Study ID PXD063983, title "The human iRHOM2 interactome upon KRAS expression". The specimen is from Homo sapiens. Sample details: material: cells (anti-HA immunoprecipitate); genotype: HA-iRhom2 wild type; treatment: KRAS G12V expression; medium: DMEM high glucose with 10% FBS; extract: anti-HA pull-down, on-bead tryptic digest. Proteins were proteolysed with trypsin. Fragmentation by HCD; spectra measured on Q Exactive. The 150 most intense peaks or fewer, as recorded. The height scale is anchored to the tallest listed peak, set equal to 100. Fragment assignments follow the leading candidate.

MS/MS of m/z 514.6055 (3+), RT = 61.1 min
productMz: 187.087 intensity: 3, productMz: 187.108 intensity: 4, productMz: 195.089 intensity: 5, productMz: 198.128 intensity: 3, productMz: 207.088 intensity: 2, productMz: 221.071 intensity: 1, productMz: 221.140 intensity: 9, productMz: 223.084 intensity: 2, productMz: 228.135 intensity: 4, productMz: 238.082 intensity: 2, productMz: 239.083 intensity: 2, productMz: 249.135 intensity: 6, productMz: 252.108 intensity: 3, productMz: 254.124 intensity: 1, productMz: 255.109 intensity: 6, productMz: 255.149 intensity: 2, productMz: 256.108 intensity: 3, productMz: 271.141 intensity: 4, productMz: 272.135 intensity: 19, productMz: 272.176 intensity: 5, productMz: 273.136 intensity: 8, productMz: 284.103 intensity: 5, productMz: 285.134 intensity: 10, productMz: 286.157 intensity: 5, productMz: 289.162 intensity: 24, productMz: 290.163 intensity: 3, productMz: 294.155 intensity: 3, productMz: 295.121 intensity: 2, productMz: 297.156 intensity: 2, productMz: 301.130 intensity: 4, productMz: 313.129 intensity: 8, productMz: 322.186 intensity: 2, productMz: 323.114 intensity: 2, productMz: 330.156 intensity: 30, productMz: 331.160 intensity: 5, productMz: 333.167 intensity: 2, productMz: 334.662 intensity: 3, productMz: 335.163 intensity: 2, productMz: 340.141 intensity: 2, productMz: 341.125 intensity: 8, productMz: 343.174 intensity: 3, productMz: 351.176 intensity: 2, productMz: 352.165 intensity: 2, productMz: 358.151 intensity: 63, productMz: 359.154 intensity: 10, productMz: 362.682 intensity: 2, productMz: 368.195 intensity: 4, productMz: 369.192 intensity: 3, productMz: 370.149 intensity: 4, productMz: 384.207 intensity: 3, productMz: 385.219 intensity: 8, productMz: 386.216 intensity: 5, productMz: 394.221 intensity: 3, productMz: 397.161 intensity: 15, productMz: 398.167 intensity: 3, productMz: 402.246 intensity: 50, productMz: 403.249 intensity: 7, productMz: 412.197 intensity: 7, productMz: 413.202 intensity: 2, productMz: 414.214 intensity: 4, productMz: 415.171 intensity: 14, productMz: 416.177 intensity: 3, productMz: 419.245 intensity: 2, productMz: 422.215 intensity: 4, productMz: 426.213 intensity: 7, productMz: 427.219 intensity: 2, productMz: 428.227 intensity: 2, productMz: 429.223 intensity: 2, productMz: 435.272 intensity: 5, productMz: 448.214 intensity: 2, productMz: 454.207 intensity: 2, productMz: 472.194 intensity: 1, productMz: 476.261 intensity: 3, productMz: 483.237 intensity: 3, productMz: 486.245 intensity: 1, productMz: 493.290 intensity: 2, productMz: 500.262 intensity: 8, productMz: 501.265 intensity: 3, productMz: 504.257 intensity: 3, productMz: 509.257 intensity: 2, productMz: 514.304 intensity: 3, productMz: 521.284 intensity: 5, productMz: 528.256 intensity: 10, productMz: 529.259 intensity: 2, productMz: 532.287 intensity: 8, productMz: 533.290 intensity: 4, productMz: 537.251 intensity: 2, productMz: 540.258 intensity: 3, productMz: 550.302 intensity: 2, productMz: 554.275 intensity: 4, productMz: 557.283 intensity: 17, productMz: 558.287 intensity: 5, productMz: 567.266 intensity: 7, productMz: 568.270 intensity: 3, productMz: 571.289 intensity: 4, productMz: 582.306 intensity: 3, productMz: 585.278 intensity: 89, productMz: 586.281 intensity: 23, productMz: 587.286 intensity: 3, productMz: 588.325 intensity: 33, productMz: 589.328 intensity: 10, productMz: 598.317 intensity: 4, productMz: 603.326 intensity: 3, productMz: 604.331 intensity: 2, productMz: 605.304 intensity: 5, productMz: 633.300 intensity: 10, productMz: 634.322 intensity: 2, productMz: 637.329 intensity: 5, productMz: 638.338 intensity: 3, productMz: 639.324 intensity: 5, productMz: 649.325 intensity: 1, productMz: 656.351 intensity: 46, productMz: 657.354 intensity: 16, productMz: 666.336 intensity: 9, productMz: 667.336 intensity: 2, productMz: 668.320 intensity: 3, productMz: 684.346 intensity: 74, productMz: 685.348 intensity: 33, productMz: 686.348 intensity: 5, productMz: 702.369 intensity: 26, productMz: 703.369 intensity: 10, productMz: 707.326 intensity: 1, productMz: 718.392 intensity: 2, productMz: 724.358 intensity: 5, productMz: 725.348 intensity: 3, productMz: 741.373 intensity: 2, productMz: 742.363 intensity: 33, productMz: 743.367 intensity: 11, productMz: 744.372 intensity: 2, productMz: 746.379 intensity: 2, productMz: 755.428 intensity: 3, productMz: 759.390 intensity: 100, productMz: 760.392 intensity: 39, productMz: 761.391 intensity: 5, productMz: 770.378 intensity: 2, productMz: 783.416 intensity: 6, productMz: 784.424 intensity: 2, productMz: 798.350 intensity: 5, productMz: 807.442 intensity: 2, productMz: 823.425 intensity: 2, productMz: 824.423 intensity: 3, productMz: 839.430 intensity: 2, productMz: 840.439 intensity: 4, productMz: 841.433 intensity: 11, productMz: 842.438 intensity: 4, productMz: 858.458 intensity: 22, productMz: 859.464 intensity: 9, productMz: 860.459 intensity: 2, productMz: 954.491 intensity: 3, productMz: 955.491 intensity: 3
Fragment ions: y6+ = 759.390, b5+ = 585.278, b6+ = 684.346, b2+ = 358.151, y3+ = 402.246, a6+ = 656.351, y6+ iso1 = 760.392, y6-NH3+ = 742.363, y4+ = 588.325, b6+ iso1 = 685.348, a2+ = 330.156, y5+ = 702.369, y2+ = 289.162, b5+ iso1 = 586.281, y7+ = 858.458, y2-NH3+ = 272.135, a5+ = 557.283, a6+ iso1 = 657.354, b3-H2O+ = 397.161, b3+ = 415.171, y7-NH3+ = 841.433, y6-NH3+ iso1 = 743.367, y5+ iso1 = 703.369, b2+ iso1 = 359.154, b4+ = 528.256, y4+ iso1 = 589.328, y7+ iso1 = 859.464, b6-H2O+ = 666.336, int NW-CO = 273.136, a4+ = 500.262, y3-NH3+ = 385.219, y3+ iso1 = 403.249, b5-H2O+ = 567.266, b7+ = 783.416, b1+ = 195.089, y6+ iso2 = 761.391, b6+ iso2 = 686.348, a5+ iso1 = 558.287, a2+ iso1 = 331.160, int NW = 301.130, int VGN = 271.141, int LN = 228.135, y7-NH3+ iso1 = 842.438, int NWL = 414.214, b8+ = 840.439, b5+ iso2 = 587.286, y2+ iso1 = 290.163, y5-NH3++ = 343.174, b5-H2O+ iso1 = 568.270, b3+ iso1 = 416.177, b3-H2O+ iso1 = 398.167, a4+ iso1 = 501.265, b7+ iso1 = 784.424, b2-H2O+ = 340.141, b6-H2O+ iso1 = 667.336, b4+ iso1 = 529.259, y7+ iso2 = 860.459, y6-NH3+ iso2 = 744.372
Putative peptide: [+57.0215]-HYGLGVVGNWLNR
ID confidence: 60%
Not ruled out: H[+57.0215]YGLGVVGNWLNR, probability 30%